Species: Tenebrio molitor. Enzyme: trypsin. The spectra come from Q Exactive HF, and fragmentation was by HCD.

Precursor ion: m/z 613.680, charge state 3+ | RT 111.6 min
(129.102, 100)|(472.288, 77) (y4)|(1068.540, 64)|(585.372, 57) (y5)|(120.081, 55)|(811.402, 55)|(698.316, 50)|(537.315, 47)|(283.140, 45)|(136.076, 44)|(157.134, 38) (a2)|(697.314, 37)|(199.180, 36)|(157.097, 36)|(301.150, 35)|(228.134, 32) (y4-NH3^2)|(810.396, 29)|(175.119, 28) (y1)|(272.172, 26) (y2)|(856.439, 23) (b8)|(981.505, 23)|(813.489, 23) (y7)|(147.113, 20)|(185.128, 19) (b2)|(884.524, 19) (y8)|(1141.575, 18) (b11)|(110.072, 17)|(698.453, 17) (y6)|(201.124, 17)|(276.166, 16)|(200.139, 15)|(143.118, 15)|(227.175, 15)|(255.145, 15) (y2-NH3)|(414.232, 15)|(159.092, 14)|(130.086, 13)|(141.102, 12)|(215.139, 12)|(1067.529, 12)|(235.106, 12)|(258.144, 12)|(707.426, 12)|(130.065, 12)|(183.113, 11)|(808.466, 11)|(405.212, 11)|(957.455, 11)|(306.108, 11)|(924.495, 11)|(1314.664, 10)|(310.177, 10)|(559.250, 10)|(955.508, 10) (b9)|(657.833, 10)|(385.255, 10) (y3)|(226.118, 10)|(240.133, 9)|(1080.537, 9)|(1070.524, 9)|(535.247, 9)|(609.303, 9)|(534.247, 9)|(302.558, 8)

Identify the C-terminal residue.
R, that is, arginine.

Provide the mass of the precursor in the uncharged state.
Mass (neutral) 1838.018 Da, computed as (m/z − 1.00728) × 3.

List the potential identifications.
ALEDKEGLVADLLSIPR (near certain)

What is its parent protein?
Rho guanine nucleotide exchange factor 11 (GEV33_007016, A0A8J6HJH0), residues 1976 to 1992.

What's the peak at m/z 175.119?
The ion y1 accounts for m/z 175.119: the last residue (R), charge 1+.

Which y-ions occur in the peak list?
y1, y2, y3, y4, y5, y6, y7 and y8.

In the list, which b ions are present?
b2, b8, b9 and b11.